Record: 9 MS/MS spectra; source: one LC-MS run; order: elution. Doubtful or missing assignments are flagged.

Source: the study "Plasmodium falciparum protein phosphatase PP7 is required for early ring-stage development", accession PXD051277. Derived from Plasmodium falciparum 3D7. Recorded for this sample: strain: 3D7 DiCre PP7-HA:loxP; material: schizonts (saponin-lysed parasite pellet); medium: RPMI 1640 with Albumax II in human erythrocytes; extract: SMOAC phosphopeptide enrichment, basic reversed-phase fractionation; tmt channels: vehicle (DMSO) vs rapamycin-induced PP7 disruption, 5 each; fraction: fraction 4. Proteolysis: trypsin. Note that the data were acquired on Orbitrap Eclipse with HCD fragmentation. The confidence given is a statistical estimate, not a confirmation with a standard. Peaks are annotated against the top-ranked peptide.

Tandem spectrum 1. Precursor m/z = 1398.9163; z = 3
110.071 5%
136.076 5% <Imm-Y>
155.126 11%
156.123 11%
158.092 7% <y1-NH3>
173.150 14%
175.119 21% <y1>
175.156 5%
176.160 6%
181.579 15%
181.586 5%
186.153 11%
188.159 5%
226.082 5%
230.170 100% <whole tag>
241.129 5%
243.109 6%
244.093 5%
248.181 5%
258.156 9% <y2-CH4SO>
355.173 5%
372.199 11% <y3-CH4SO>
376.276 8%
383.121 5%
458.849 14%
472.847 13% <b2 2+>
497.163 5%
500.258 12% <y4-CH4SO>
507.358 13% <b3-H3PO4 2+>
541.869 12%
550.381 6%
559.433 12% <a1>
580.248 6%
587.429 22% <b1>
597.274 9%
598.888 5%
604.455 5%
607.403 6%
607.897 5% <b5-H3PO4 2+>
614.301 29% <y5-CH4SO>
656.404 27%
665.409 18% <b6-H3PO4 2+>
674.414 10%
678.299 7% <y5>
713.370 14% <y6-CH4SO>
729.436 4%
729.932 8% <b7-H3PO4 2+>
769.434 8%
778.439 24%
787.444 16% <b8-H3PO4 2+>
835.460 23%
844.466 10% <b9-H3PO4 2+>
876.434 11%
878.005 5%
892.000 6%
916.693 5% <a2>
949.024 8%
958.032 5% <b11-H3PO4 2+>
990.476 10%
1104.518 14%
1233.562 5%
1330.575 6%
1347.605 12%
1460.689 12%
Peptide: (tmt)-K(tmt)K(tmt)S(ph)SNDEDNINS(ph)ES(ph)DINENNY(ph)VNQNM(ox)R
Confidence: 0.75
Lower-ranked matches: (tmt)-K(tmt)K(tmt)SS(ph)NDEDNINS(ph)ES(ph)DINENNY(ph)VNQNM(ox)R, probability 0.10
Observed mass: 4193.727 Da

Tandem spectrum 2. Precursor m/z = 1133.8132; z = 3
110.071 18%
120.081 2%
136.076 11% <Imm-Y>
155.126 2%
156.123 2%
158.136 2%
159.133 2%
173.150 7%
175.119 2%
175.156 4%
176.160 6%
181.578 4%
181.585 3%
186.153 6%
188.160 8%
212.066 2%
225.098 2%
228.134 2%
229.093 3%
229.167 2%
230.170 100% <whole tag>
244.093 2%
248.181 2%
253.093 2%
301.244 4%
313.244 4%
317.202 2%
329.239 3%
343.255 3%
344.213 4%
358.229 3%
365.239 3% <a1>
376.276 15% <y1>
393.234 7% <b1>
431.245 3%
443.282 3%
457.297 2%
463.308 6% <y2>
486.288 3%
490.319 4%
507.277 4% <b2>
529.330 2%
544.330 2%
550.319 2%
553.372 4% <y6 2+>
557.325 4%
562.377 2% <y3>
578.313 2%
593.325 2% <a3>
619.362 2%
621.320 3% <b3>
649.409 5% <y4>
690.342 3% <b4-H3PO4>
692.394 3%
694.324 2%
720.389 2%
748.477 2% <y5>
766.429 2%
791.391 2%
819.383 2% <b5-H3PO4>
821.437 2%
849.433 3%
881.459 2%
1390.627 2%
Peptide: (tmt)-YNNS(ph)EYS(ph)YNS(ph)DEEDDK(tmt)VSVSK(tmt)
Confidence: 0.25
Lower-ranked matches: (tmt)-YNNS(ph)EY(ph)SYNS(ph)DEEDDK(tmt)VSVSK(tmt), probability 0.20; (tmt)-YNNS(ph)EY(ph)S(ph)YNSDEEDDK(tmt)VSVSK(tmt), probability 0.15; (tmt)-YNNS(ph)EYSY(ph)NS(ph)DEEDDK(tmt)VSVSK(tmt), probability 0.10
Observed mass: 3398.418 Da

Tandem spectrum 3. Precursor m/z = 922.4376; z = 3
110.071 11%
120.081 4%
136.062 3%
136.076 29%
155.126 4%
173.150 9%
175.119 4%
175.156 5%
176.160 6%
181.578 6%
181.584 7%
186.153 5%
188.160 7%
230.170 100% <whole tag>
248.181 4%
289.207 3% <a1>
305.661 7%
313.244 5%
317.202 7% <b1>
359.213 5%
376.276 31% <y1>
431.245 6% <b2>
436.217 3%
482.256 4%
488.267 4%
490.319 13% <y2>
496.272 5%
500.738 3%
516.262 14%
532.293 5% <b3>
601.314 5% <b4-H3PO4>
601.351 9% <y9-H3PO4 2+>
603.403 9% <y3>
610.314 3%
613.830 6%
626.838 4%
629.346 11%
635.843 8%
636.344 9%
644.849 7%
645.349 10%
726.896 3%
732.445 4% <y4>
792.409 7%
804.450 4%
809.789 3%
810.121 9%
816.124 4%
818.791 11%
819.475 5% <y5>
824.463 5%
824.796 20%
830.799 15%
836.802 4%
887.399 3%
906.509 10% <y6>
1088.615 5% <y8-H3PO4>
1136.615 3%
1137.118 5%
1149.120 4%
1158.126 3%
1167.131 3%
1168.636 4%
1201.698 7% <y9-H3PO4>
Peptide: (tmt)-SNTS(ph)QK(tmt)S(ph)DIS(ph)ISSEINK(tmt)
Confidence: 0.90
Lower-ranked matches: none
Calculated monoisotopic mass: 2764.2943 Da; Explained intensity: 40%; Backbone bonds with an ion: 9 of 16; Observed mass: 2764.291 Da

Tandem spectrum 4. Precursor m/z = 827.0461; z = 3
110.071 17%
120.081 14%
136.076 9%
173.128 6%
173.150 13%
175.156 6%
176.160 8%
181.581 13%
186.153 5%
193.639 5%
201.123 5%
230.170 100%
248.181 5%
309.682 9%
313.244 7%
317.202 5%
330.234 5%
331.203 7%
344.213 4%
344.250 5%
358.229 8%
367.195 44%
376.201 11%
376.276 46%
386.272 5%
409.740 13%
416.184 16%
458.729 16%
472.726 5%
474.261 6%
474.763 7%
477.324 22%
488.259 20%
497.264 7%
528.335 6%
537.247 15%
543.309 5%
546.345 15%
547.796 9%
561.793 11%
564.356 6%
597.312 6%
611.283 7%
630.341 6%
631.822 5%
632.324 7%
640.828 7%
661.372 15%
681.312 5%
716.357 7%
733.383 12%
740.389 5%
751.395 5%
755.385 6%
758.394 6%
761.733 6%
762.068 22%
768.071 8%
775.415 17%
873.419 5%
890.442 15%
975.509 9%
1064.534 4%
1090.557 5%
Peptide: unknown
Observed mass: 2478.116 Da

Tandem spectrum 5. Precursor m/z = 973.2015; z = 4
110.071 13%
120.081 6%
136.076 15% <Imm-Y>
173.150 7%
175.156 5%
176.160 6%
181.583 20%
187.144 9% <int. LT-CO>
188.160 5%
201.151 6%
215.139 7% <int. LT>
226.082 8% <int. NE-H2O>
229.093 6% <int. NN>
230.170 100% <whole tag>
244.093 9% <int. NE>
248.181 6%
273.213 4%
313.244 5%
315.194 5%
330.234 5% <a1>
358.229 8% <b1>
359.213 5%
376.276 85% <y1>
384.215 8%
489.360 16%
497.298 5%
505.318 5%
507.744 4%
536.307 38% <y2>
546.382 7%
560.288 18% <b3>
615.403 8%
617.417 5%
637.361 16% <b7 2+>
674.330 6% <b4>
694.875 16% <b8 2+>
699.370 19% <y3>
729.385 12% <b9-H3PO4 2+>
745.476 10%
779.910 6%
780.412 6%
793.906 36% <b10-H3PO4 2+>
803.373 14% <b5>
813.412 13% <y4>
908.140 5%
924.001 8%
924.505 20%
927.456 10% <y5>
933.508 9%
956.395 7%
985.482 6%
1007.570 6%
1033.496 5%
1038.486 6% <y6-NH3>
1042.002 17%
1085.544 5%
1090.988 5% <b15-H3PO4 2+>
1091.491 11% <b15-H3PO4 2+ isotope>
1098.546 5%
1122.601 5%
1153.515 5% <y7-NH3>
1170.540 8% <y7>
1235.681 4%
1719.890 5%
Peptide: (tmt)-QSDNEIK(tmt)DS(ph)EPSS(ph)ENLLTLDQNNYC(cam)K(tmt) via the M+1 peak
Confidence: 0.55
Lower-ranked matches: (tmt)-QSDNEIK(tmt)DS(ph)EPS(ph)SENLLTLDQNNYC(cam)K(tmt) via the M+1 peak, probability 0.40
Observed mass: 3888.777 Da (M+1 peak)

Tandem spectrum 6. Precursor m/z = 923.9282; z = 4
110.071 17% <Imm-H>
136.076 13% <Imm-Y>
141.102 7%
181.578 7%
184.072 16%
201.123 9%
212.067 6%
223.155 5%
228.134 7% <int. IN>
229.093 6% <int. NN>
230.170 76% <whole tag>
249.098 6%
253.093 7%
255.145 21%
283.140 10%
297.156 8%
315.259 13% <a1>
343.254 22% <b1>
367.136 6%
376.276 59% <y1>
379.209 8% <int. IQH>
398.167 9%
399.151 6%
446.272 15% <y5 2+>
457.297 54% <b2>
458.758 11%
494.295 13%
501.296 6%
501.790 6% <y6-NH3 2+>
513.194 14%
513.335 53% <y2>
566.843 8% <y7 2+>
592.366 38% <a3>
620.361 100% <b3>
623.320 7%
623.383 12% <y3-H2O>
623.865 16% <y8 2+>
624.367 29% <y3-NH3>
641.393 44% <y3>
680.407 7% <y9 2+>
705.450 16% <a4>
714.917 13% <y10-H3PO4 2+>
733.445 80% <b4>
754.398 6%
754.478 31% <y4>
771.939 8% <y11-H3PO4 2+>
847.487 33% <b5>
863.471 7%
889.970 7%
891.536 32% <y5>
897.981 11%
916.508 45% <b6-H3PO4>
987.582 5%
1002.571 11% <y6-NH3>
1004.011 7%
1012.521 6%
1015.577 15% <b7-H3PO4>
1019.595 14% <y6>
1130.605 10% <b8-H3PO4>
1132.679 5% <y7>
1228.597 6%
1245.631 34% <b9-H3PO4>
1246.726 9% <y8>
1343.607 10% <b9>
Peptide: (tmt)-INYINS(ph)VDDINNS(ph)SNNS(ph)INIQHIQHK(tmt)
Confidence: 0.50
Lower-ranked matches: (tmt)-INYINS(ph)VDDINNSS(ph)NNS(ph)INIQHIQHK(tmt), probability 0.45
Observed mass: 3691.684 Da

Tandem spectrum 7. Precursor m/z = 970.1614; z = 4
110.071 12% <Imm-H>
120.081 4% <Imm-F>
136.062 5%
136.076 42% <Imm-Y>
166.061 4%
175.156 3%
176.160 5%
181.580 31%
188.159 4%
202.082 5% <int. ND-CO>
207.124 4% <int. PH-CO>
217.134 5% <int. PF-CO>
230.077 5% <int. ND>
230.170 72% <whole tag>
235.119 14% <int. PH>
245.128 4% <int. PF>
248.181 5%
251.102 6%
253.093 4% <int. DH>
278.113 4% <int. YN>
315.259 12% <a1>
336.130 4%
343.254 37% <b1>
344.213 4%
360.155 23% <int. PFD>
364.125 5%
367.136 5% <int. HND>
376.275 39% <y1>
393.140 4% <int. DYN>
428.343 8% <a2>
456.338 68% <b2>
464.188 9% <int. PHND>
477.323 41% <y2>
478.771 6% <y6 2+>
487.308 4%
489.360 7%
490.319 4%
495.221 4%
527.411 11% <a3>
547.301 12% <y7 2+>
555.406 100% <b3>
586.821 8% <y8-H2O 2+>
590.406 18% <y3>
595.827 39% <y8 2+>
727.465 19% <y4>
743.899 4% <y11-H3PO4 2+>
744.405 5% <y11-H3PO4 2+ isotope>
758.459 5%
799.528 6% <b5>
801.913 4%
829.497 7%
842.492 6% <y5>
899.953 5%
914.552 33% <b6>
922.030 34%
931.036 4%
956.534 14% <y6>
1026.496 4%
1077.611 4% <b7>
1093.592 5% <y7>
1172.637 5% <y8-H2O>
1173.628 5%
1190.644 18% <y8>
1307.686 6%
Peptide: (tmt)-LIVPFDYNDES(ph)S(ph)NT(ph)NDS(ph)NIPHNDHITK(tmt)
Confidence: 0.60
Lower-ranked matches: (tmt)-LIVPFDY(ph)NDES(ph)S(ph)NTNDS(ph)NIPHNDHITK(tmt), probability 0.10; (tmt)-LIVPFDY(ph)NDES(ph)SNT(ph)NDS(ph)NIPHNDHITK(tmt), probability 0.10; (tmt)-LIVPFDY(ph)NDESS(ph)NT(ph)NDS(ph)NIPHNDHITK(tmt), probability 0.05
Observed mass: 3876.616 Da

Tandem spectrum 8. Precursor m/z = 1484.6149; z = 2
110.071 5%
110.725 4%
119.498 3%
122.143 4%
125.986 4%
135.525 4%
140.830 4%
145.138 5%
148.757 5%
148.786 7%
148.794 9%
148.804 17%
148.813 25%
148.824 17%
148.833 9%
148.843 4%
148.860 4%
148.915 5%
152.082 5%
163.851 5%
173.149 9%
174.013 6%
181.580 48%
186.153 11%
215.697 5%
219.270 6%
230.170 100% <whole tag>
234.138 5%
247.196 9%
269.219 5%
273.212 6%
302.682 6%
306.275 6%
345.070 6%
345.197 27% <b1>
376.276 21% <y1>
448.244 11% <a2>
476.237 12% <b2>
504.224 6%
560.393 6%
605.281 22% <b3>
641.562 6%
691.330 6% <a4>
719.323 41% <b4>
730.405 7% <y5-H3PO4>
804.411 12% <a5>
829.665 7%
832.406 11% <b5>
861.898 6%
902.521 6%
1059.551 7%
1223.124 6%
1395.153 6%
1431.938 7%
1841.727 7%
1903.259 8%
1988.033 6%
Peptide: (tmt)-DMENILDS(ph)LNY(ph)NSQNGS(ph)NNK(tmt)
Confidence: 0.55
Lower-ranked matches: (tmt)-DMENILDS(ph)LNYNS(ph)QNGS(ph)NNK(tmt), probability 0.25; (tmt)-DMENILDSLNY(ph)NS(ph)QNGS(ph)NNK(tmt), probability 0.05
Observed mass: 2967.215 Da

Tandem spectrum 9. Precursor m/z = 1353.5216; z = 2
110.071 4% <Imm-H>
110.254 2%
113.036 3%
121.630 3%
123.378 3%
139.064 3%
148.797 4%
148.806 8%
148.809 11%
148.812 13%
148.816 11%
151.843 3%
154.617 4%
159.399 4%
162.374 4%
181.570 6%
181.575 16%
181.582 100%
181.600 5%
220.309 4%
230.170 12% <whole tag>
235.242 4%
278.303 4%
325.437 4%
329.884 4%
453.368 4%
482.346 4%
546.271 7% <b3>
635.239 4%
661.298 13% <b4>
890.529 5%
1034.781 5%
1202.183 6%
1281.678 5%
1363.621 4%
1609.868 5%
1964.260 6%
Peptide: (tmt)-SNDDPY(ph)INHFLIQNS(ph)SDS(ph)GN
Confidence: 0.15
Lower-ranked matches: (tmt)-SNDDPY(ph)INHFLIQNSS(ph)DS(ph)GN, probability 0.15; (tmt)-SNDDPYINHFLIQNS(ph)S(ph)DS(ph)GN, probability 0.15; (tmt)-SNDDPY(ph)INHFLIQNS(ph)S(ph)DSGN, probability 0.10
Observed mass: 2705.029 Da